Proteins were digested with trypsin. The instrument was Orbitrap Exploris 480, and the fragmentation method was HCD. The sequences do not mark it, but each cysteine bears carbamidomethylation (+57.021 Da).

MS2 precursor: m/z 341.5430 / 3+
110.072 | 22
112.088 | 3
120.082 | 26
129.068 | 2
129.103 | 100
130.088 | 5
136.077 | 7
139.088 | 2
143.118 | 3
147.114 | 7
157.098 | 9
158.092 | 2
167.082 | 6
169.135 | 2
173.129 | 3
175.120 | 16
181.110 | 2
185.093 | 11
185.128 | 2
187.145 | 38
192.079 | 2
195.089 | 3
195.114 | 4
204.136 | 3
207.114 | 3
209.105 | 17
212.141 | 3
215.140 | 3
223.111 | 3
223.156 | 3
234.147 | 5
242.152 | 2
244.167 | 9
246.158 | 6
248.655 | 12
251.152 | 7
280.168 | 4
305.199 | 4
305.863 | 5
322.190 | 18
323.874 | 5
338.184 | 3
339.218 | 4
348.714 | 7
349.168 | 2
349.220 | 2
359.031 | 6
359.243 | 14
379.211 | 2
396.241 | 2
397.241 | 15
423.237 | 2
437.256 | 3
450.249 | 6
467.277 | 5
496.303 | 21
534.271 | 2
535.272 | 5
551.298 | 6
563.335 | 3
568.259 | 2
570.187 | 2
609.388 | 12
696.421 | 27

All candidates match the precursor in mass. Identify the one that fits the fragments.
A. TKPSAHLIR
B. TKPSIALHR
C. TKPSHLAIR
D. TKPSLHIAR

The peptide is TKPSLHIAR (D). Matched ions (b and y): 6 for A, 8 for B, 8 for C and 10 for D.

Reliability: 0.99
Ion assignments: 110.07 -> immonium H; 112.09 -> immonium R-17; 158.09 -> y1-17; 175.12 -> y1; 212.14 -> b2-18; 246.16 -> y2; 248.66 -> y4^2+; 305.20 -> y5^2+; 322.19 -> HIA internal; 338.18 -> SLH internal; 348.71 -> y6^2+; 359.24 -> y3; 397.24 -> y7^2+; 496.30 -> y4; 609.39 -> y5; 696.42 -> y6